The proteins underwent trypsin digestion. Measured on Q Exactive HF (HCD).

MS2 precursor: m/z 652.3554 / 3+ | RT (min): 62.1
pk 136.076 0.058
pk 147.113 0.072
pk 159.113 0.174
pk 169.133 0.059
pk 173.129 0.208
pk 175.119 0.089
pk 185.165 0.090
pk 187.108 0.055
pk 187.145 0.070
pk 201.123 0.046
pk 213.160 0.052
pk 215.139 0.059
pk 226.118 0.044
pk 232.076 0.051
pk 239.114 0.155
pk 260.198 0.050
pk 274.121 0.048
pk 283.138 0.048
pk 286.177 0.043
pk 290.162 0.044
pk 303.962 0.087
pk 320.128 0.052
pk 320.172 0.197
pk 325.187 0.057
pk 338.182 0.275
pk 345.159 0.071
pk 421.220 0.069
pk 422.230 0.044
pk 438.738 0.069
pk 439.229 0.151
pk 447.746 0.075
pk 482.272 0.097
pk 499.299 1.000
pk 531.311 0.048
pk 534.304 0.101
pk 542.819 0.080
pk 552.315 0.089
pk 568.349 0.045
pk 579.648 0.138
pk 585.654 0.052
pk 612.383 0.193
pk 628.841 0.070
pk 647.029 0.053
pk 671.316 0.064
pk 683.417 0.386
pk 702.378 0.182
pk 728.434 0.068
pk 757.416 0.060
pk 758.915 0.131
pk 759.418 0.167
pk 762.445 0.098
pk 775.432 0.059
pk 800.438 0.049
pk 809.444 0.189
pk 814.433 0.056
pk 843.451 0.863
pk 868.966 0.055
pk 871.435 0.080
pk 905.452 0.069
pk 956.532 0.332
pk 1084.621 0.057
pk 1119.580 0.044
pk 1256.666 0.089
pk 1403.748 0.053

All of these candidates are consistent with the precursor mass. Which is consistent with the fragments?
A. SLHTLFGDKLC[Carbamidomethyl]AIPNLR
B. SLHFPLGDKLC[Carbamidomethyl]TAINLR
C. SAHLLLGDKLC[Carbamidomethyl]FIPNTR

Result: A, SLHTLFGDKLC[Carbamidomethyl]AIPNLR. Matched b and y ions by option: 20 for A, 4 for B and 1 for C.

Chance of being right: 0.99
Peak annotations: {"175.119": "y1", "499.299": "y4", "612.383": "y5", "683.417": "y6", "843.451": "y7", "422.230": "y7²⁺", "956.532": "y8", "1084.621": "y9", "542.819": "y9²⁺", "1256.666": "y11", "628.841": "y11²⁺", "1403.748": "y12", "702.378": "y12²⁺", "758.915": "y13²⁺", "809.444": "y14²⁺", "585.654": "y15³⁺", "201.123": "b2", "338.182": "b3", "439.229": "b4", "552.315": "b5", "871.435": "b8", "482.272": "y4-NH3", "800.438": "y14-H2O²⁺", "868.966": "y15-H2O²⁺", "320.172": "b3-H2O", "421.220": "b4-H2O", "534.304": "b5-H2O", "173.129": "a2", "187.145": "int(TL-CO)", "215.139": "int(TL)", "232.076": "int(C[Carbamidomethyl]A)", "239.114": "int(HT)", "274.121": "int(LC[Carbamidomethyl])", "325.187": "int(IPN)", "345.159": "int(LC[Carbamidomethyl]A)", "759.418": "y13²⁺ 13C"}